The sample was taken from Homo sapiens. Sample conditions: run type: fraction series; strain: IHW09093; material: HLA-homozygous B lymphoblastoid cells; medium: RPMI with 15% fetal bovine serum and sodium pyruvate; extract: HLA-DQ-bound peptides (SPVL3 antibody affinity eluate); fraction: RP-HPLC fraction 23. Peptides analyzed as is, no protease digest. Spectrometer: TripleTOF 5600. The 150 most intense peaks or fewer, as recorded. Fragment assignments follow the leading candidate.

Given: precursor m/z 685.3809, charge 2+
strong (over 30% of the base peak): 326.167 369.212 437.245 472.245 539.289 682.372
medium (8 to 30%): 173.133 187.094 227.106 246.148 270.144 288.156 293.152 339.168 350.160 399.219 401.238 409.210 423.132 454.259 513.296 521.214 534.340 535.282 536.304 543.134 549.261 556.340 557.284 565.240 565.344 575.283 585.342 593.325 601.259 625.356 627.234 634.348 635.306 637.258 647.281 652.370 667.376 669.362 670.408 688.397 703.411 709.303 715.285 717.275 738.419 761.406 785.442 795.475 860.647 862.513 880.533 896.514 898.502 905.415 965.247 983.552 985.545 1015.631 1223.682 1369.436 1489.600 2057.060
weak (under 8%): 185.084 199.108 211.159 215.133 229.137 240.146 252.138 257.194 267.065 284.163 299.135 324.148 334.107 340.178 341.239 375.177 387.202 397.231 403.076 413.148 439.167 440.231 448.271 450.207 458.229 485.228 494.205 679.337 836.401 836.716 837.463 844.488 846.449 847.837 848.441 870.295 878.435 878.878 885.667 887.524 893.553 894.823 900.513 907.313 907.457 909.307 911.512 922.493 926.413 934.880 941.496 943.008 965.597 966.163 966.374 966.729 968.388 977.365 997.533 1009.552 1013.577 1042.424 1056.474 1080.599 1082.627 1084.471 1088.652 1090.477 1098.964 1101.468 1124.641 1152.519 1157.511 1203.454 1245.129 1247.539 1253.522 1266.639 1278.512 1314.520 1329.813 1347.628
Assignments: 173.133: a2, 246.148: y2, 270.144: b3-H2O, 288.156: b3, 369.212: b4-H2O, 437.245: PLPE internal, 472.245: y4, 557.284: b6-H2O, 682.372: y6, 688.397: b7, 785.442: b8, 795.475: y7, 880.533: b9-H2O, 896.514: y8, 983.552: y9, 1082.627: y10, 1124.641: b11, 1223.682: b12
Proposed sequence: SLSVSTLPLPEVQ
Confidence in the match: 0.99
Formula: C61H104N14O21
Calculated monoisotopic mass: 1368.7500 Da
Backbone bonds with an ion: 9 of 12
Source protein: Cytokine receptor common subunit gamma (IL2RG, P31785)
Protein positions: 49-61
Precursor neutral mass: 1368.747 Da